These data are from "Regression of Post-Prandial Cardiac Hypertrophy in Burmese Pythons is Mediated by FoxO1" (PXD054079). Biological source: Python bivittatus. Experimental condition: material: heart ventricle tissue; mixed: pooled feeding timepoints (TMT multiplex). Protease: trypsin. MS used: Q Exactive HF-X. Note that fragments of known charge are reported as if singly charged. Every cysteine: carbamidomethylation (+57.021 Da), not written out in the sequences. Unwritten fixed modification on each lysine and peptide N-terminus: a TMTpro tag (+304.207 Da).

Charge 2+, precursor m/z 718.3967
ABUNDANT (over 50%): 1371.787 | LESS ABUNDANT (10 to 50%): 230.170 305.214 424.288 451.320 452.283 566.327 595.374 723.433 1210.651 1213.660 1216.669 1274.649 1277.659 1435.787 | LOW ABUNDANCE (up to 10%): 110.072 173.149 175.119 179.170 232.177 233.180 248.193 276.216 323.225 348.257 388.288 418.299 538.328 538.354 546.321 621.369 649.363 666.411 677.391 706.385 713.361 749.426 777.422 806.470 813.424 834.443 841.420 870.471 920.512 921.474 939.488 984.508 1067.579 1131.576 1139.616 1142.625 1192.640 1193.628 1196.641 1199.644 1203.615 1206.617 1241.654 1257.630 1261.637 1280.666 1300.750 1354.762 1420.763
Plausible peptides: {"NFGSMGSK": "more likely than not, 65%", "FNGSMGSK": "less likely, 25%"}
The order of two neighbouring residues is in doubt.
Neutral mass: 1434.779 Da
Fragment assignments (first sequence): cleaved tag 305.214; y1 451.320; a2 538.328; y2 538.354; b2 566.327; y3 595.374; a5 813.424; b5 841.420; y6 870.471; p 1435.787